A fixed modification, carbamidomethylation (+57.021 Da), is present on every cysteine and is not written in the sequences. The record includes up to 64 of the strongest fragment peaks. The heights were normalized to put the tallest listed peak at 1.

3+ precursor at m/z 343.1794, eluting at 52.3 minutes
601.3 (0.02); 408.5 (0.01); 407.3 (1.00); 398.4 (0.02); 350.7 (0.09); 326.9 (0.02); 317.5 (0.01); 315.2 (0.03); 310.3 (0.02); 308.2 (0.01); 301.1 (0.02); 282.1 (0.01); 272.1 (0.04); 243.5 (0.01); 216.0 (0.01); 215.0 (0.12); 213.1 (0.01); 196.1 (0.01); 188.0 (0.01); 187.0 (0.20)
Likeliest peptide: DVLVDHAMK
Certainty: 99%
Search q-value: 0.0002
From protein: Alcohol dehydrogenase 4 (adh4, Q09669)
Protein positions: 390-398
Taxon: Schizosaccharomyces pombe
Neutral mass: 1026.516 Da
Peak identities: 187.0 [a2]; 215.0 [b2]; 310.3 [b3-H2O]; 350.7 [y6²⁺]; 407.3 [y7²⁺]

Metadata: Species: Schizosaccharomyces pombe OY26. Sample conditions: strain: oy26; material: whole cell lysate; extract: in-gel digest with AspN. Peptides were produced with Asp-N as the protease. Acquisition: CID on LTQ Orbitrap Elite. Low-resolution MS/MS; allow 0.5 m/z on fragment masses.